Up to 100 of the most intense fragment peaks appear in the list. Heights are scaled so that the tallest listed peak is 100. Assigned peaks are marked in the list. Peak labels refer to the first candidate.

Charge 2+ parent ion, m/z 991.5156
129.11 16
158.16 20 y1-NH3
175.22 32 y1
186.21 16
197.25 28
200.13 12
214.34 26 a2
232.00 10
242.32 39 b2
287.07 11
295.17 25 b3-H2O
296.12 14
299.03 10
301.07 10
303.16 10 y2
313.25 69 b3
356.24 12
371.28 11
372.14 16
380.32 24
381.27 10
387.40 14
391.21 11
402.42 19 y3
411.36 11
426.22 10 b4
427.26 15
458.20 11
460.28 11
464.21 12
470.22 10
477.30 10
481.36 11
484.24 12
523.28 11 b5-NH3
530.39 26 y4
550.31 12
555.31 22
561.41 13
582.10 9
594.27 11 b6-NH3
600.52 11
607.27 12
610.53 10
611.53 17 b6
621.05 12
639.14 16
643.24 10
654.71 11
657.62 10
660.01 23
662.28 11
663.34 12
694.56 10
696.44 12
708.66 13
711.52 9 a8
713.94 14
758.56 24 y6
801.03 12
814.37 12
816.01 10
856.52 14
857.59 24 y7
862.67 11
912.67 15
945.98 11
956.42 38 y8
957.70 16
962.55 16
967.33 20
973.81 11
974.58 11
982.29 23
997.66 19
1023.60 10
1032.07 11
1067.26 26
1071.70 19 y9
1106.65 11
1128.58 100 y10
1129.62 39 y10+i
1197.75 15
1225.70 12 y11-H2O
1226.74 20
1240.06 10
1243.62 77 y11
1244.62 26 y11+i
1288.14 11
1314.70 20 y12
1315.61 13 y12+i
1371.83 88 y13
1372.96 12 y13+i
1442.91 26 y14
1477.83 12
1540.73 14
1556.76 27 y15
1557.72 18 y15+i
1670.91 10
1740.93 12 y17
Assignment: QIAINAGAN(deam)GDVVVEQVQR
Reliability: fairly confident, 95%
Formula: C83H140N26O30 | Monoisotopic mass: 1981.0229 Da | Precursor error: -3.1 ppm | Intensity explained: 49% | Residues the ladder does not order: Q1-I2, V14-E15

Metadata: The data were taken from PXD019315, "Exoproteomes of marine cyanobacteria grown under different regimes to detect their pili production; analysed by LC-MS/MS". Organism(s): Synechococcus sp. The study asks whether a type IV pilus helps marine picocyanobacteria stay suspended in the water column. Exoproteomes and cellular proteomes of wild-type Synechococcus sp. WH7803 were compared with a pili deletion mutant grown in ASW medium under optimal conditions. Culture supernatants filtered (0.22 µm) and TCA-precipitated; cell pellets in LDS buffer; short SDS-PAGE, in-gel trypsin digestion; nanoLC (Ultimate 3000) Orbitrap Fusion MS/MS; MaxQuant LFQ. Sample conditions: strain: WH7803; genotype: wild type; medium: ASW medium. Proteolytic enzyme: trypsin. The spectra come from Orbitrap Fusion, and fragmentation was by HCD. Fragment tolerance: 0.5 m/z.